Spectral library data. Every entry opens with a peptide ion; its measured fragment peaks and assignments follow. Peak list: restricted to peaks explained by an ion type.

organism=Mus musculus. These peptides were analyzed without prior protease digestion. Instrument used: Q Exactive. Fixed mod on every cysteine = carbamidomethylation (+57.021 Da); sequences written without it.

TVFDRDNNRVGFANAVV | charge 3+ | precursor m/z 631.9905
1677.803; 999 b15 | 1606.770; 996 b14 | 1649.809; 993 a15 | 1748.878; 259 a16 | 1776.870; 224 b16
1492.729; 211 b13 | 120.081; 121 immonium F | 1578.772; 104 a14 | 118.086; 83 y1 | 173.128; 76 a2
1660.788; 49 b15-NH3 | 1421.694; 48 b12 | 1693.833; 41 y15 | 201.123; 40 b2 | 217.154; 36 y2
1464.730; 35 a13 | 734.348; 18 b6 | 1274.625; 14 b11 | 629.318; 13 y12-H2O(2+) | 171.113; 13 AV internal
143.118; 12 AV-CO internal | 1118.531; 12 b9
Probability: 0.99